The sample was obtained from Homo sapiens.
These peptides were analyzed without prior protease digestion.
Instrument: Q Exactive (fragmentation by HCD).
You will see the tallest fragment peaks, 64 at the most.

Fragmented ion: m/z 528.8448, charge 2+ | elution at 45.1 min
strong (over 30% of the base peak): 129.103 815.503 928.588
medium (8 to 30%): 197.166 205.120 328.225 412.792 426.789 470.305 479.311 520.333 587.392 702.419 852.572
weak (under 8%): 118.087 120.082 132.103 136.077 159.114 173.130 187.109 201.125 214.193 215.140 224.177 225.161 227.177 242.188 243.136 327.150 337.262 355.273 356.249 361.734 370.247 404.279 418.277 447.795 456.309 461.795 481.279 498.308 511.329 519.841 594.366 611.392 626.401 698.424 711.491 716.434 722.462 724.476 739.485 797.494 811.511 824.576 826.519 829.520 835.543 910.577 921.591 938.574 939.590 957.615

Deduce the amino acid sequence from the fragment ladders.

The precursor at m/z 528.8448, charge 2+, has a neutral mass of 1055.675 Da.

Take water plus a proton (19.018) as the start and read the y series from the C-terminus:
y1 118.087: +99.069 = V
y2 205.120: +87.033 = S
y? 587.392: +382.272 = residues left unassigned
y? 702.419: +115.027 = D
y? 815.503: +113.084 = L/I
y? 928.588: +113.085 = L/I
Beyond the last y ion, up to the whole peptide (MH+): 128.09 = K

b series, N-terminal residue first, counted from a proton (1.007):
b2 242.188: +241.181 = a gap (could be K + L/I, in either order)
b3 355.273: +113.085 = L/I
b4 470.305: +115.032 = D
b5 626.401: +156.096 = R
b6 739.485: +113.084 = L/I
b7 852.572: +113.087 = L/I
Last b ion to MH+ minus water: 186.10 = a gap (could be S + V, in either order)

The sequence assigned to this spectrum is KLLDRLLSV, and its computed mass is 1055.670 Da. Note that the steps do not separate L from I.

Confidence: firm
Peak assignments: [(118.087, "y1"), (173.130, "internal LS-CO"), (187.109, "y2-H2O"), (201.125, "internal LS"), (205.120, "y2"), (214.193, "a2"), (224.177, "b2-H2O"), (225.161, "b2-NH3"), (227.177, "internal LL"), (242.188, "b2"), (337.262, "b3-H2O"), (355.273, "b3"), (361.734, "b6-NH3^2"), (370.247, "b6^2"), (418.277, "b7-NH3^2"), (426.789, "b7^2"), (461.795, "b8-NH3^2"), (470.305, "b4"), (498.308, "internal LLDR"), (519.841, "precursor-H2O^2"), (520.333, "precursor-NH3^2"), (587.392, "y5"), (626.401, "b5"), (702.419, "y6"), (711.491, "a6"), (722.462, "b6-NH3"), (739.485, "b6"), (797.494, "y7-H2O"), (815.503, "y7"), (824.576, "a7"), (835.543, "b7-NH3"), (852.572, "b7"), (910.577, "y8-H2O"), (921.591, "b8-H2O"), (928.588, "y8")]